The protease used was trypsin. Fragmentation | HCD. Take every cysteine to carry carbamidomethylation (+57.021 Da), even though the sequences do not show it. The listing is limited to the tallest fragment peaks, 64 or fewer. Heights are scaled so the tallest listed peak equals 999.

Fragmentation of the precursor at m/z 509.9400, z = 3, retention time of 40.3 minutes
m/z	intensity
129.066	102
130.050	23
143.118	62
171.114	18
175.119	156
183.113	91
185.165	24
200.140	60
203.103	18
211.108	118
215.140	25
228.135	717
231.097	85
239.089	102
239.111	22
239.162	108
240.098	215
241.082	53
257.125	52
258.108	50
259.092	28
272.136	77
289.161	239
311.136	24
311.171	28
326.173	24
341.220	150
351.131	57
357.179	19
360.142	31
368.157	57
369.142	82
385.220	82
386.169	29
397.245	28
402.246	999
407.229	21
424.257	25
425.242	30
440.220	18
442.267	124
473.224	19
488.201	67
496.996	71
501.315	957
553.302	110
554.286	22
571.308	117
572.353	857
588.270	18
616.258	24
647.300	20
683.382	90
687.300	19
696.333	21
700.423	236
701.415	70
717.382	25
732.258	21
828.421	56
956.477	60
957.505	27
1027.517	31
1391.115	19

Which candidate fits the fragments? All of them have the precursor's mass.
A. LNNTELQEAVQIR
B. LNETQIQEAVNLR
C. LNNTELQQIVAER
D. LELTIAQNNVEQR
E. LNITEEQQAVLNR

It is E, LNITEEQQAVLNR.

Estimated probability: 0.99
Annotated peaks:
y1	175.119
y2	289.161
y3	402.246
y4	501.315
y5	572.353
y6	700.423
y8	957.505
b2	228.135
b3	341.220
b4	442.267
b5	571.308
b7	828.421
b8	956.477
b9	1027.517
y2-17	272.136
y3-17	385.220
y6-17	683.382
b2-17	211.108
b4-18	424.257
b4-17	425.242
b5-18	553.302
b5-17	554.286
a2	200.140
int(AV-28)	143.118
int(AV)	171.114
int(TE-28)	203.103
int(IT)	215.140
int(TE)	231.097
int(EQ-18)	240.098
int(EE-18)	241.082
int(QQ)	257.125
int(EQ)	258.108
int(EE)	259.092
int(TEE)	360.142
int(EQQ-18)	368.157
int(EQQ)	386.169
int(ITEE)	473.224
int(TEEQ)	488.201